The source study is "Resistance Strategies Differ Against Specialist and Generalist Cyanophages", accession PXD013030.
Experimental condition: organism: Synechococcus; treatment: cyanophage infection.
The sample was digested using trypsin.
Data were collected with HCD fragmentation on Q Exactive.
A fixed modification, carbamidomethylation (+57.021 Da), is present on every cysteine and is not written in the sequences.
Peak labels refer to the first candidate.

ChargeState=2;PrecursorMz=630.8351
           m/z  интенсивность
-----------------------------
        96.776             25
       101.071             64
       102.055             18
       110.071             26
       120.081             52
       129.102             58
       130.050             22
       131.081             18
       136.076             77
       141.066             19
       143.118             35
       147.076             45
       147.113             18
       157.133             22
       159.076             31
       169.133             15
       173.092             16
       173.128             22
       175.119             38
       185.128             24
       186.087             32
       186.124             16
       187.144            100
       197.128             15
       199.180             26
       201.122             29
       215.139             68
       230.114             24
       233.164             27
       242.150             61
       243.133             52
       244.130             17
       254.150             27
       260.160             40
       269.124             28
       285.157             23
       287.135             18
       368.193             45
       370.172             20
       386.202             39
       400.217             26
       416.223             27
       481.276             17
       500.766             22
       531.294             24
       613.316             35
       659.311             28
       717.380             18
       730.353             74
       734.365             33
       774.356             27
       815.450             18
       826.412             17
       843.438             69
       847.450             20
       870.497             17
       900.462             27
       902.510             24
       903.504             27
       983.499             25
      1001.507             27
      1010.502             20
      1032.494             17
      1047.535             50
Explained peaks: 260.16 y2 +QL; 386.20 b3 +KEQ; 659.31 b5 +CL; 730.35 b6 +A; 843.44 b7 +L; 900.46 b8 +G; 1001.51 b9 +T; 242.15 y2-H2O; 243.13 y2-NH3; 400.22 y4-H2O; 368.19 b3-H2O; 826.41 b7-NH3; 983.50 b9-H2O; 269.12 int GTQ-H2O; 287.14 int GTQ; 101.07 imm(Q); 102.06 imm(E)
Ranked matches:
* KEQCLALGTQL (0.99)
Modifications: only the fixed ones
Theoretical neutral mass: 1259.6544 Da
Precursor mass error: +1.0 ppm
Share of listed intensity explained: 32%
Cleavages seen: 6 of 10
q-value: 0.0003
Order not fixed by the main ion series: K1-Q3, C4-L5, Q10-L11